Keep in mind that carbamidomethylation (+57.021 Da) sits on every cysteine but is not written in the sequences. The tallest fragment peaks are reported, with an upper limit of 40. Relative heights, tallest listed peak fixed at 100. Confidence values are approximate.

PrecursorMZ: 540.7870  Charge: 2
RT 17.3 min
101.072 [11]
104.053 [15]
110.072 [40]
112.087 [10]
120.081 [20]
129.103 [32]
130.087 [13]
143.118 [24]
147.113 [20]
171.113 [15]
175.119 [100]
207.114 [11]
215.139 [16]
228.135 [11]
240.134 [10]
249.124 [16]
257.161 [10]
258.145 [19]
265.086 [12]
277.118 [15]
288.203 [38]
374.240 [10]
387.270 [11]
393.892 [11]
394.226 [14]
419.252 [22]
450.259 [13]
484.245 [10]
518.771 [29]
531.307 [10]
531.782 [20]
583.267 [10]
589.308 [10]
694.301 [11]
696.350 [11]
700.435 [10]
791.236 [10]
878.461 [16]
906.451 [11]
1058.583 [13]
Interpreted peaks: 175.119 (y1 +R); 288.203 (y2 +L); 387.270 (y3 +V); 484.245 (y8++); 215.139 (b2 +IT); 694.301 (b6); 906.451 (b8 +VL); 878.461 (a8); 531.782 (prec-H2O++); 101.072 (imm Q); 112.087 (imm R-NH3)
Candidates: {"ITQEAEVLR, carrying a sodium ion in place of a proton (+21.982 Da) at an undetermined site": "fairly high"}
Neutral mass: 1079.559 Da

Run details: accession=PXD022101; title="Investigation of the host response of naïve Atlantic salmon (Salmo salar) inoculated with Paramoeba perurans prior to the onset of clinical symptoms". The sample material stems from Salmo salar. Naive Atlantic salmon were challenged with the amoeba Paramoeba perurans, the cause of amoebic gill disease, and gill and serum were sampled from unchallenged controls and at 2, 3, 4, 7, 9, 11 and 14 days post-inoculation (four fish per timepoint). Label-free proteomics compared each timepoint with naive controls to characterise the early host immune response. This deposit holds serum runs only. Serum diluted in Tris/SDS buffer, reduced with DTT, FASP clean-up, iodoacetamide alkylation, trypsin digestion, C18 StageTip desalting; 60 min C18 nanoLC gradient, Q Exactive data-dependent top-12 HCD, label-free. Experimental condition: material: blood serum. Digestion: trypsin. These are HCD spectra acquired on Q Exactive.